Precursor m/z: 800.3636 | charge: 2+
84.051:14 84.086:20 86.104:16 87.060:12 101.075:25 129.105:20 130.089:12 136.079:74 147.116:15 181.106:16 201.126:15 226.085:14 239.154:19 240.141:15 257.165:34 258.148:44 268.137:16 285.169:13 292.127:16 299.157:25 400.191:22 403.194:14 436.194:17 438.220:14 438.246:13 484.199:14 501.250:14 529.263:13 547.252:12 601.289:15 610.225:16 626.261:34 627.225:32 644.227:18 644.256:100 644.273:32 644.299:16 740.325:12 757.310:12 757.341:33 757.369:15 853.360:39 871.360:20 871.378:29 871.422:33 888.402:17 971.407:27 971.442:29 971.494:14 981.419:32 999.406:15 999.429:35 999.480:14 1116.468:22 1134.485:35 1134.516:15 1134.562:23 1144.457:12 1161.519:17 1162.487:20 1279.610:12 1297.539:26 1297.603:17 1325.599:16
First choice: QRDEDLNQYYQK
Confidence: 99%
PTMs: none | Calculated mass: 1598.7325 Da | Mass error: -12.4 ppm | Backbone bonds with an ion: 7 of 11 | From protein: Lon protease (lon, P55995) | Residues: 244-255 | Species: Helicobacter pylori | Observed mass: 1598.713 Da | Order not fixed by the main ion series: Q1-R2, E4-D5, Y10-K12
Peak labels: 601.289 [y4]; 285.169 [b2]; 400.191 [b3]; 644.256 [b5]; 757.341 [b6]; 871.378 [b7]; 436.194 [b7^2]; 999.429 [b8]; 1162.487 [b9]; 130.089 [y1-NH3]; 258.148 [y2-NH3]; 1297.539 [y10-H2O]; 268.137 [b2-NH3]; 627.225 [b5-NH3]; 740.325 [b6-NH3]; 853.360 [b7-H2O]; 981.419 [b8-H2O]; 257.165 [a2]; 971.442 [a8]

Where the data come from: Conditions of this sample: organism: Helicobacter pylori. The enzyme used for digestion was trypsin.